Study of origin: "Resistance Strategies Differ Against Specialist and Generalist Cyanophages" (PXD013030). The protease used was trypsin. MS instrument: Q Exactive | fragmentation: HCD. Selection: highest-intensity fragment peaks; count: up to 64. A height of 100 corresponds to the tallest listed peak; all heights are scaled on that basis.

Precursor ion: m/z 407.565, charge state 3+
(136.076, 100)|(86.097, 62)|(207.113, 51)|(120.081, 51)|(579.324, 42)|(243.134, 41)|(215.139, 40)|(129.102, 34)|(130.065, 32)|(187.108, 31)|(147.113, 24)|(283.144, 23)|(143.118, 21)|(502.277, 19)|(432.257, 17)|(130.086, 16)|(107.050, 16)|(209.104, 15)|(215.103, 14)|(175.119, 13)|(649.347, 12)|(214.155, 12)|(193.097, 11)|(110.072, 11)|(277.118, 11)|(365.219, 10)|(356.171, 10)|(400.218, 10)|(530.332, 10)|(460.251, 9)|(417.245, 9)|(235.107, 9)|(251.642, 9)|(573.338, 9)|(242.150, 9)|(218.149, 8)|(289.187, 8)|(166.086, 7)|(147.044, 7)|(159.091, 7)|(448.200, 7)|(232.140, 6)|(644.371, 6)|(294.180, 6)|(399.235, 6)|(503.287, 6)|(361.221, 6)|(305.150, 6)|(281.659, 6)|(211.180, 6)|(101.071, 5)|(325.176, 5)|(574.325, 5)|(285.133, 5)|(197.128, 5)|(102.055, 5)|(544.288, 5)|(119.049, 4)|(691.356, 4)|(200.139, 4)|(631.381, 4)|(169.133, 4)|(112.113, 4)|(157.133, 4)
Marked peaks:
y1 +K	147.113
y2 +A	218.149
y3 +A	289.187
y4 +Q	417.245
y5 +L	530.332
y6 +T	631.381
b5	691.356
b8 2+ +LQA	502.277
y1-H2O	129.102
y1-NH3	130.086
y2-H2O	200.139
y4-H2O	399.235
y4-NH3	400.218
b2-H2O 2+	120.081
imm L/I	86.097
imm Q	101.071
imm W	159.091
Putative peptide: KQFWTLQAAK (confident)
PTMs: none
Calculated mass: 1219.6713 Da
Share of listed intensity explained: 29%
Bond coverage: 6 of 9
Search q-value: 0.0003
Residues the ladder does not order: K1-W4